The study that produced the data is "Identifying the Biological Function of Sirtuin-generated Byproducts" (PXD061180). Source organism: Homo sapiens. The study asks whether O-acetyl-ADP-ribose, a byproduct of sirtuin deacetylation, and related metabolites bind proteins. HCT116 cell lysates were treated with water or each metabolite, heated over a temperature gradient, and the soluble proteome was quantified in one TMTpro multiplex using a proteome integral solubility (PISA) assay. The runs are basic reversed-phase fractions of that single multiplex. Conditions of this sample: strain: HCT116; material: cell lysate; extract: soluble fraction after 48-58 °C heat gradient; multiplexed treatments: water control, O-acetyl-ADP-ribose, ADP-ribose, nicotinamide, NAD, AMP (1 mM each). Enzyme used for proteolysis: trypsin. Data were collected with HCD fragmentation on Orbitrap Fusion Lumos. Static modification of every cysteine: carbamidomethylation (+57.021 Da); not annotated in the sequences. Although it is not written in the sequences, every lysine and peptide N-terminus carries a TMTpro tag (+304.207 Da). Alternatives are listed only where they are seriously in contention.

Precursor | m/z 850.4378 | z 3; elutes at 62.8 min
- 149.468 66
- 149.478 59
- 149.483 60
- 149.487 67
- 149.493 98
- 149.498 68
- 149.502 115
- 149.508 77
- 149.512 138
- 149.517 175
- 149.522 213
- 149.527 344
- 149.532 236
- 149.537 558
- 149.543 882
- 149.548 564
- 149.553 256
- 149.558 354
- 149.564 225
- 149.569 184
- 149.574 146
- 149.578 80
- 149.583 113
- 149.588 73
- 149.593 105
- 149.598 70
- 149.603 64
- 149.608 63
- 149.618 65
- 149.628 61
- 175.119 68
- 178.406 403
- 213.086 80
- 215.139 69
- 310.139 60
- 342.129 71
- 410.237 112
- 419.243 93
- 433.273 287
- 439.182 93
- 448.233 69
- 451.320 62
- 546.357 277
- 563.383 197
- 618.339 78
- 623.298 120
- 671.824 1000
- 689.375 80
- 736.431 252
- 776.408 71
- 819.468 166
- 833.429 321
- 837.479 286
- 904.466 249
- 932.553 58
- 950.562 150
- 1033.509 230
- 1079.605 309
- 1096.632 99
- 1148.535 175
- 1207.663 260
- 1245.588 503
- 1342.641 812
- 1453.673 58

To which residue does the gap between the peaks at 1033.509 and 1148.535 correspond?
Subtraction gives 115.026, which matches the residue mass of aspartate (D) (115.027).

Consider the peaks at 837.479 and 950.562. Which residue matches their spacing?
They sit 113.083 apart, and that matches leucine or isoleucine (L/I) (residue mass 113.084).

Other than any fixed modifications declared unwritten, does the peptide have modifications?
Yes. Modification entry: oxidation to kynurenine on W3.

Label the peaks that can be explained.
175.119 -> y1 +R, 448.233 -> y3 +CL, 618.339 -> y5 +AV, 689.375 -> y6 +A, 776.408 -> y7 +S, 833.429 -> y8 +G, 904.466 -> y9 +A, 1033.509 -> y10 +E, 1148.535 -> y11 +D, 1245.588 -> y12 +P, 623.298 -> y12^2, 1342.641 -> y13 +P, 671.824 -> y13^2, 433.273 -> b1 +Q, 546.357 -> b2 +I, 736.431 -> b3 +W(kyn), 837.479 -> b4 +T, 950.562 -> b5 +L, 1079.605 -> b6 +E, 1207.663 -> b7 +Q, 1453.673 -> y14-NH3, 819.468 -> b4-H2O, 932.553 -> b5-H2O, 213.086 -> internal-PD, 215.139 -> internal-TL, 310.139 -> internal-PPD, 342.129 -> internal-PDE, 439.182 -> internal-PPDE

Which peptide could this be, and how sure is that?
* QIW(kyn)TLEQPPDEAGSAAVCLR (0.90)

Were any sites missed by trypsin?
Missed sites: 0.

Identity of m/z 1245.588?
Peak m/z 1245.588 -> y12: the last 12 residues (PDEAGSAAVCLR), charge 1+.